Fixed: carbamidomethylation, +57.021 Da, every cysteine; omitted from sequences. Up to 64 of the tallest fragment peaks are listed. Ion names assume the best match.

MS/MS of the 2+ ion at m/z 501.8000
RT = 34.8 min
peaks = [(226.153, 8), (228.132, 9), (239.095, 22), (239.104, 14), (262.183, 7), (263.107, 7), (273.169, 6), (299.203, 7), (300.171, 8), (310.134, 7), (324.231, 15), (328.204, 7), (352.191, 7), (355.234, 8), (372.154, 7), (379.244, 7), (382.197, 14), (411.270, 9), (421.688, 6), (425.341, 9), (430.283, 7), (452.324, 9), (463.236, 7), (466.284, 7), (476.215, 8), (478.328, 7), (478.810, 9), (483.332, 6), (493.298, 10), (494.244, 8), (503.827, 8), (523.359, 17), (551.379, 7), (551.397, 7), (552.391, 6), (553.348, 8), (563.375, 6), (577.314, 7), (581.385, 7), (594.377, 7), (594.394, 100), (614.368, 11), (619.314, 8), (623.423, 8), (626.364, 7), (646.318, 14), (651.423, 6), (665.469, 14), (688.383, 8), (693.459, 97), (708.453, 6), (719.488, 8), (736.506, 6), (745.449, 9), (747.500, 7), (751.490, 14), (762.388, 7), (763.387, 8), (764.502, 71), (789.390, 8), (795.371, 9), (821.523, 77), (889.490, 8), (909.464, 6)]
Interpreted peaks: 226.15: b2 | 228.13: internal VAG | 239.10: y2 | 262.18: b5(2+) | 310.13: y3 | 355.23: internal IAAV | 411.27: b9(2+) | 452.32: b4 | 493.30: parent-NH3(2+) | 523.36: b5 | 594.39: b6 | 665.47: a7 | 693.46: b7 | 736.51: a8 | 764.50: b8 | 821.52: b9
Call: KPIIAAVAGY [very high]
Modifications: none | Chemical formula: C48H79N11O12 | Bonds covered: 7 of 9 | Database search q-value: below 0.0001 | Measured neutral mass: 1001.585 Da | Peptide ends: one end was not made by the enzyme

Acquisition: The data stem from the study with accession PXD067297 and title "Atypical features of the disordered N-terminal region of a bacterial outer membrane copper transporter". Organism: Caulobacter vibrioides NA1000. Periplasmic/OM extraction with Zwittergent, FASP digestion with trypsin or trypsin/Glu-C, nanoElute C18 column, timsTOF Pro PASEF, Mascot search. Sample details: strain: NA1000; medium: PYE. The peptides come from proteins digested with trypsin. Instrument for these spectra: timsTOF Pro.